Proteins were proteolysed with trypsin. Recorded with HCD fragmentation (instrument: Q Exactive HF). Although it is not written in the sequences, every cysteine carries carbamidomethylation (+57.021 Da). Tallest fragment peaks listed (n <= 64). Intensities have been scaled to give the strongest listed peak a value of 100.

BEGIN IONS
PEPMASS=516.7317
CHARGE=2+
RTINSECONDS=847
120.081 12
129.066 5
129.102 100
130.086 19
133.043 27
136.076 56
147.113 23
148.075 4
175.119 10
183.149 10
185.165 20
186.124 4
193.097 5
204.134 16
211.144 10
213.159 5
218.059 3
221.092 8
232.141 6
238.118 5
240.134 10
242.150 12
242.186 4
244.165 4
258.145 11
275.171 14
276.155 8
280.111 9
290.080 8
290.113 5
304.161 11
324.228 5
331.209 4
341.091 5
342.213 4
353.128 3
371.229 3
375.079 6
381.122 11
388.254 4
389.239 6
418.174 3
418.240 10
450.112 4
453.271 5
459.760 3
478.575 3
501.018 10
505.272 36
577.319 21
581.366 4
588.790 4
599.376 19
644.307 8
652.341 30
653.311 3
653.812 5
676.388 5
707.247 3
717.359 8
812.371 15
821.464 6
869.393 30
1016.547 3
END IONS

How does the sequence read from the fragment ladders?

The neutral mass is 1031.449 Da for the 2+ precursor at m/z 516.7317.

y series from the C-terminal end, starting value H2O + H+ (19.018):
y1 175.119: +156.101 = R
y2 232.141: +57.022 = G
y3 331.209: +99.068 = V
y4 418.240: +87.031 = S
y5 505.272: +87.032 = S
y6 652.341: +147.069 = F
y7 812.371: +160.030 = C(+57.02)
y8 869.393: +57.022 = G
Subtract the last y ion from the whole peptide (MH+): 163.06 = Y

Here is the b series, read from the N-terminus and starting from a proton (1.007):
b2 221.092: +220.085 = maybe G + Y; order not shown
b3 381.122: +160.030 = C(+57.02)

Match = YGCFSSVGR, mass (calc.) = 1031.449 Da.

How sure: 99%
Ions assigned:
| m/z | ion |
|---|---|
| 175.119 | y1 +R |
| 232.141 | y2 +G |
| 331.209 | y3 +V |
| 418.240 | y4 +S |
| 505.272 | y5 +S |
| 652.341 | y6 +F |
| 812.371 | y7 +C |
| 869.393 | y8 +G |
| 221.092 | b2 +YG |
| 381.122 | b3 +C |
| 193.097 | a2 |
| 353.128 | a3 |
| 120.081 | imm(F) |
| 133.043 | imm(C(cam)) |
| 136.076 | imm(Y) |